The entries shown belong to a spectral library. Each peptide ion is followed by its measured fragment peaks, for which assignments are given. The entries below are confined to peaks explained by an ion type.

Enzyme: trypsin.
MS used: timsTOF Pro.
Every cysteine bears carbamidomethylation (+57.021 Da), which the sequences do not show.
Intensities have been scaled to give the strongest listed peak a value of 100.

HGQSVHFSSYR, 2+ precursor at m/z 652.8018
305.134 40 b3-18
481.247 28 a5
491.226 43 b5-18
509.249 23 b5
584.274 58 y10^2+
629.285 70 b6-17
643.797 100 parent-18^2+
644.307 58 parent-17^2+
646.305 33 b6
659.310 58 y5
863.380 50 b8-17
877.427 40 y7-18
967.431 19 b9
982.464 86 y8
1110.511 18 y9
1150.510 12 y10-17
1167.536 56 y10
Posterior probability: 0.99

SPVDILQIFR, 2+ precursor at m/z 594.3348
312.151 18 internal-PVD
435.268 7 y3
502.304 7 y8^2+
512.266 24 b5
541.809 6 y9-18^2+
563.324 10 y4
585.829 6 parent-17^2+
625.354 7 b6
676.412 100 y5
789.495 25 y6
904.517 75 y7
1003.574 36 y8
Posterior probability: 0.99

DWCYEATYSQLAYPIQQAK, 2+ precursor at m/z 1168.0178
302.110 11 b2
462.138 10 b3
474.265 15 y4
639.216 14 internal-WCYE
684.401 100 y6
754.246 6 b5
825.286 24 b6
847.463 36 y7
918.490 17 y8
926.329 17 b7
1017.474 10 y17^2+
1031.598 9 y9
1071.403 4 b8-18
1159.515 7 parent-17^2+
1176.431 5 b9
1246.680 13 y11
1286.461 5 b10-18
1417.578 3 b11
1581.805 6 y14
Posterior probability: 0.90

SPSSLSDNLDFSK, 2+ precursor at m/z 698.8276
341.140 12 b4-18
359.154 15 b4
381.213 15 y3
454.223 13 b5-18
472.234 30 b5
478.222 11 y4-18
496.242 26 y4
554.763 8 y10-17^2+
646.309 12 y12-18^2+
655.312 36 y12^2+
655.812 46 y12^2+ isotope
674.291 12 b7
689.819 25 parent-18^2+
690.308 8 parent-17^2+
723.366 11 y6
838.388 23 y7
901.415 12 b9
925.418 100 y8
1020.478 8 y9-18
1038.495 18 y9
1125.532 76 y10
1163.511 8 b11
1212.565 34 y11
1213.560 35 y11 isotope
Posterior probability: 0.99

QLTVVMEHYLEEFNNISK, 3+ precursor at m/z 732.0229
234.142 15 y2
360.155 13 internal-VME
425.238 25 b4-17
461.274 11 y4
542.266 27 b9-18^2+
551.270 16 b9^2+
599.303 13 b10-17^2+
663.824 17 b11-17^2+
697.320 37 y11^2+
722.373 12 y6
726.359 50 parent-17^3+
783.397 10 b7-18
827.372 12 y13^2+
851.422 20 y7
876.904 100 y14^2+
926.431 13 y15^2+
976.965 42 y16^2+
980.459 8 y8
1093.550 19 y9
Posterior probability: 0.99